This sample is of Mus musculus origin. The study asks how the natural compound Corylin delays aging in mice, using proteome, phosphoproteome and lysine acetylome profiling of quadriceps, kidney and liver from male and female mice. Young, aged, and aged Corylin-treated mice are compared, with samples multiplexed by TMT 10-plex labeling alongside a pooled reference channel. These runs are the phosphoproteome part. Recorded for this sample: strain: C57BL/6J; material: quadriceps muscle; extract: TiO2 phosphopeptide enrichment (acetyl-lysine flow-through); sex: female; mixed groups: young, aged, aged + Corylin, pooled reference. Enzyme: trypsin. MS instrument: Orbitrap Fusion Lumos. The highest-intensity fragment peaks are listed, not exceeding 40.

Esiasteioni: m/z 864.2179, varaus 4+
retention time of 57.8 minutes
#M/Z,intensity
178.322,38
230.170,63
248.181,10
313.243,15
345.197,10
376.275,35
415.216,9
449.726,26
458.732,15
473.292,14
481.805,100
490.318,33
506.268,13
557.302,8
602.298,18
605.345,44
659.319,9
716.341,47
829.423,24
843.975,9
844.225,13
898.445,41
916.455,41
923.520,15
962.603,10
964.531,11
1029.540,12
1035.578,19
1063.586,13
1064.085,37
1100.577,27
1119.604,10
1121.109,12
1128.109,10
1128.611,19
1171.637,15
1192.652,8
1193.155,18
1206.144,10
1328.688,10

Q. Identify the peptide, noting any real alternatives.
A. [TMT6plex]-DAGEGGLSLAVEGPSK[TMT6plex]AEITC[Trioxidation]K[TMT6plex]DNK[TMT6plex], strong

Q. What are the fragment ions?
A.
230.170	intact tag
345.197	b1
376.275	y1
415.216	internal AEIT
473.292	y2-NH3
481.805	y4++
490.318	y2
557.302	y5++
602.298	b4
605.345	y3
659.319	b5
716.341	b6
829.423	b7
898.445	b8-H2O
916.455	b8
962.603	y4
1029.540	b9
1063.586	y13++
1100.577	b10
1119.604	y14-NH3++
1128.109	y14++
1128.611	y14++ isotope
1328.688	b12

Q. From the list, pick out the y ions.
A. y1, y2, y3, y4, y5, y13 and y14.

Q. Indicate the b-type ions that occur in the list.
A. b1, b4, b5, b6, b7, b8, b9, b10 and b12.

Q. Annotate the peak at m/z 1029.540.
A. m/z 1029.540: b9, the first 9 residues (DAGEGGLSL), charge 1+.